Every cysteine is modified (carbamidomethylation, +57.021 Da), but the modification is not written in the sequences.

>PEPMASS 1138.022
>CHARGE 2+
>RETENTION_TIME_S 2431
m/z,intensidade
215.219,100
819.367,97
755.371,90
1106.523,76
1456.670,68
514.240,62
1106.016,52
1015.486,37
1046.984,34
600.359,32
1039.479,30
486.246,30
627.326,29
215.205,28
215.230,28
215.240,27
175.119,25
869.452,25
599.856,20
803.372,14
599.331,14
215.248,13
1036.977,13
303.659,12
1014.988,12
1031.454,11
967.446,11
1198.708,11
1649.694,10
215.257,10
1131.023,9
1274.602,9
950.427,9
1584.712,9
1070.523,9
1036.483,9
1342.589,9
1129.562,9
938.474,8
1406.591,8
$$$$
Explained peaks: 175.119 [y1], 819.367 [y7], 1031.454 [y9], 1406.591 [y13], 1046.984 [y19²⁺], 514.240 [b5], 627.326 [b6], 869.452 [b8], 1070.523 [b10], 1456.670 [b14], 755.371 [y7-CH4SO], 967.446 [y9-CH4SO], 1342.589 [y13-CH4SO], 1584.712 [y15-CH4SO], 1014.988 [y19-CH4SO²⁺], 938.474 [b9-H2O], 486.246 [a5], 599.331 [a6], 1106.016 [p-CH4SO²⁺], 1106.523 [p-CH4SO²⁺ isotope]
Likeliest peptide: [-17.0265]-QAPPHIELSNSSPDPM[+15.9949]AEAER
Chance of being right: 90%
PTMs: cyclisation to pyroglutamate on the N-terminus and oxidation on M16
Monoisotopic mass: 2274.0223 Da
Intensity explained: 61%
Protein: PALM2-AKAP2 fusion protein (PALM2AKAP2, Q9Y2D5)
Residues: 341-361
Precursor neutral mass: 2274.029 Da

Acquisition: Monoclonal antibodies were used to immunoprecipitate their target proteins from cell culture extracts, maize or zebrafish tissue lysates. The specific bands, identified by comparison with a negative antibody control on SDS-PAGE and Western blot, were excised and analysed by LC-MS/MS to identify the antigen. Recorded for this sample: material: SDS-PAGE gel band of immunoprecipitate; treatment: immunoprecipitation with monoclonal antibody; extract: antibody pull-down, in-gel digest. The proteins underwent trypsin digestion. The fragmentation method was HCD.